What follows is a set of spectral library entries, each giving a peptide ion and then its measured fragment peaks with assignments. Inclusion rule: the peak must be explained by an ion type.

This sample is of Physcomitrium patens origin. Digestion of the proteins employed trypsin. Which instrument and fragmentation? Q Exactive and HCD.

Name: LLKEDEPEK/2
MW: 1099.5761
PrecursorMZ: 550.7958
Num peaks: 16
129.1023 100 y(1)-H2O
130.0864 12 y(1)-NH3
147.1129 20 y(1)
199.1805 61 a(2)
227.1017 6 int. EP
227.1752 13 b(2)
242.1849 6 int. LK
373.2084 22 y(3)
429.1961 14 y(7)-NH3++
437.7112 50 y(7)++
484.2433 5 y(4)-H2O
494.2564 22 y(8)++
617.2755 12 y(5)
746.3203 39 y(6)
856.4128 6 y(7)-H2O
874.4172 58 y(7)
How sure: 0.99